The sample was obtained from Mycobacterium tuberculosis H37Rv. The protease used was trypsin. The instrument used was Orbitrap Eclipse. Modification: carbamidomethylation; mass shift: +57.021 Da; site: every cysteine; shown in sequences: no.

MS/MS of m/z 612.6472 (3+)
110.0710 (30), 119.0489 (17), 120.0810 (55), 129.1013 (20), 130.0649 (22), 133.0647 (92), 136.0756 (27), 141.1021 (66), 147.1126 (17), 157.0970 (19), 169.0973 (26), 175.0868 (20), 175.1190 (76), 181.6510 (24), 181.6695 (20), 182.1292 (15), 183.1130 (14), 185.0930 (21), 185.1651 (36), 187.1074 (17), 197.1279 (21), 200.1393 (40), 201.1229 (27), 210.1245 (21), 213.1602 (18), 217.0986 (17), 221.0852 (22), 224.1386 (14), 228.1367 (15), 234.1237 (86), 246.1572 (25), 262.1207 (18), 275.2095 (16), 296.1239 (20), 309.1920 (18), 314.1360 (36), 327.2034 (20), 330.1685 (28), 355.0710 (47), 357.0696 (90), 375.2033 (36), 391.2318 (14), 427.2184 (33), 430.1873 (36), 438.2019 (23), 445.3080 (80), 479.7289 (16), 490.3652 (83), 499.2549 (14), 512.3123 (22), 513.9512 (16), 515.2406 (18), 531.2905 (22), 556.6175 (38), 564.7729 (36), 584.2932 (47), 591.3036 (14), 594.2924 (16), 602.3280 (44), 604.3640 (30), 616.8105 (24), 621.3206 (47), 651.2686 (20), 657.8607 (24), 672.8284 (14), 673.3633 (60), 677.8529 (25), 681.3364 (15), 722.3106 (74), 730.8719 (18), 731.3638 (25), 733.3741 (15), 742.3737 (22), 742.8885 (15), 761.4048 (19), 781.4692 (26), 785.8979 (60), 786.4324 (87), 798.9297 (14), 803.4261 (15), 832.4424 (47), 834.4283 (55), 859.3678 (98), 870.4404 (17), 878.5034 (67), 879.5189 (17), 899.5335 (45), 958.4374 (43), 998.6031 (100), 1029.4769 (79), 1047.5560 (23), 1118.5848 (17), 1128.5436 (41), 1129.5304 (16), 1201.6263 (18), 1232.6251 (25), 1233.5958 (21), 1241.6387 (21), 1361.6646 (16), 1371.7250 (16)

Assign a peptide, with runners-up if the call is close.
PAPSELLVAVHACGVCR
Posterior probability: 0.99

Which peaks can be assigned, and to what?
m/z 175.1190: y1
m/z 651.2686: y5
m/z 722.3106: y6
m/z 859.3678: y7
m/z 430.1873: y7++
m/z 958.4374: y8
m/z 479.7289: y8++
m/z 1029.4769: y9
m/z 515.2406: y9++
m/z 1128.5436: y10
m/z 564.7729: y10++
m/z 1241.6387: y11
m/z 621.3206: y11++
m/z 677.8529: y12++
m/z 742.3737: y13++
m/z 785.8979: y14++
m/z 834.4283: y15++
m/z 556.6175: y15+++
m/z 169.0973: b2
m/z 878.5034: b9
m/z 673.3633: b13++
m/z 733.3741: y13-H2O++
m/z 141.1021: a2
m/z 296.1239: internal PSE-H2O
m/z 314.1360: internal PSE
m/z 330.1685: internal SEL
m/z 427.2184: internal PSEL
m/z 110.0710: Imm-H